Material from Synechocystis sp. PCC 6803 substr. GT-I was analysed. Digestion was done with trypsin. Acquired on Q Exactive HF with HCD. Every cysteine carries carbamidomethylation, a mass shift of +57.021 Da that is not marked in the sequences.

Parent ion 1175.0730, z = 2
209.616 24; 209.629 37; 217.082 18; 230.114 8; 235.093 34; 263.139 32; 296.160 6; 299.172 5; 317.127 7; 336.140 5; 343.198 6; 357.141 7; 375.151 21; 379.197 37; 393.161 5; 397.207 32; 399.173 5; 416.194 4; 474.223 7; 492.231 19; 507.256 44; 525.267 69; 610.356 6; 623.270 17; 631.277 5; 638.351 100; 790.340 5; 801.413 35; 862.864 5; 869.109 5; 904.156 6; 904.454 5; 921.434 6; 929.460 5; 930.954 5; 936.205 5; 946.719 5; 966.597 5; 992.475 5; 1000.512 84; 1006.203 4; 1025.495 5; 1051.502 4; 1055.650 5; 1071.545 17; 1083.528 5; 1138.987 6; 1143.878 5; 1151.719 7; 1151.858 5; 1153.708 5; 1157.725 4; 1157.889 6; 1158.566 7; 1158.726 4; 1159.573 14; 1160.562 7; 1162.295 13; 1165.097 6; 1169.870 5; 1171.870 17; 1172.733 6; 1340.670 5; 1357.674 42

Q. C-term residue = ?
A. Glutamate (E).

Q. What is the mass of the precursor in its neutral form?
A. The value is 2348.131 Da, the product of (m/z − 1.00728) and 2.

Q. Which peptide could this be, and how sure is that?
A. {"[Gln->pyro-Glu]-QALTQIYQAASQAALGQMVGTSE": "99%"}

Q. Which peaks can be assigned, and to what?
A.
* 638.351 = b(6)
* 1000.512 = b(9)
* 525.267 = b(5)
* 507.256 = b(5)-H2O
* 1357.674 = b(13)
* 379.197 = b(4)-H2O
* 801.413 = b(7)
* 235.093 = y(2)
* 397.207 = b(4)
* 375.151 = y(4)-H2O
* 492.231 = y(5)
* 217.082 = y(2)-H2O
* 1071.545 = b(10)
* 623.270 = y(6)
* 230.114 = internal TQ
* 317.127 = internal GQM
* 474.223 = y(5)-H2O
* 610.356 = a(6)
* 921.434 = y(9)
* 343.198 = internal LTQ
* 296.160 = b(3)
* 393.161 = y(4)
* 299.172 = internal LGQ
* 992.475 = y(10)
* 336.140 = y(3)
* 790.340 = y(8)-H2O
* 416.194 = internal GQMV

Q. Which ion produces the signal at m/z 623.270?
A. The peak at m/z 623.270 is the ion y(6), which here means the last 6 residues (MVGTSE), charge 1+.

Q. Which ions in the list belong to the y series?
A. y2, y3, y4, y5, y6, y9 and y10.